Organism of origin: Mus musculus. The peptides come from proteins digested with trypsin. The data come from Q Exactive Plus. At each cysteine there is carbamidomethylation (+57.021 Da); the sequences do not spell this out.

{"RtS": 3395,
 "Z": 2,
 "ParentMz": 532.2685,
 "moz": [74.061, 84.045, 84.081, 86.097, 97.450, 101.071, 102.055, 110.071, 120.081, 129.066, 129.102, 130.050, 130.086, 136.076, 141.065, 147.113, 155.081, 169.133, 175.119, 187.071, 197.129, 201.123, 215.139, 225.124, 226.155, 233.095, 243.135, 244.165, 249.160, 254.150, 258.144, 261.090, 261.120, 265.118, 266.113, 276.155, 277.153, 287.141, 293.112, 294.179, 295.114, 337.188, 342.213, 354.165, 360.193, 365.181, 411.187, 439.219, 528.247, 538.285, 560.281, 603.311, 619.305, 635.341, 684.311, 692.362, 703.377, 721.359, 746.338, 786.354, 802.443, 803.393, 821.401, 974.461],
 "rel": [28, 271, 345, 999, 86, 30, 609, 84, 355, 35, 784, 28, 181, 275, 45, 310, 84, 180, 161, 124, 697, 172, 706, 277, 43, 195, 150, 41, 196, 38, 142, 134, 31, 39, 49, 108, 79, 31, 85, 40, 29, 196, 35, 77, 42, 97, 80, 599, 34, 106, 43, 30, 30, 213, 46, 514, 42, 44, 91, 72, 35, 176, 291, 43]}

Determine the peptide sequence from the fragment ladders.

The precursor sits at m/z 532.2685 with charge 2+, so the neutral mass is 1062.522 Da.

y ions in order from the C-terminus, measured from water plus a proton (19.018):
y1 147.113: +128.095 = K
y2 276.155: +129.042 = E
y3 439.219: +163.064 = Y
y4 538.285: +99.066 = V
y5 635.341: +97.056 = P
y6 692.362: +57.021 = G
y7 821.401: +129.039 = E
MH+ exceeds the last y ion by 242.13, corresponding to a gap, perhaps E + L/I, or K + N

These steps get as far as <242.13>EGPVYEK, leaving the gaps open.

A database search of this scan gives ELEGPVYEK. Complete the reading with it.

Gap 242.13 -> EL (242.127)
The peptide's calculated mass is 1062.523 Da.

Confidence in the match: 0.99
Ions assigned: y1+ +K 147.113; y2+ +E 276.155; y3+ +Y 439.219; y4+ +V 538.285; y5+ +P 635.341; y6+ +G 692.362; y7+ +E 821.401; b2+ +EL 243.135; y1-H2O+ 129.102; y1-NH3+ 130.086; y2-H2O+ 258.144; y7-H2O+ 803.393; b2-H2O+ 225.124; b3-H2O+ 354.165; b4-H2O+ 411.187; a1+ 102.055; a2+ 215.139; internal-GP 155.081; internal-PV-CO 169.133; internal-EG 187.071; internal-PV 197.129; internal-GPV 254.150; internal-YE-CO 265.118; internal-YE 293.112; internal-PVY 360.193; imm(E-H2O) 84.045; imm(K-NH3) 84.081; imm(L/I) 86.097; imm(Y) 136.076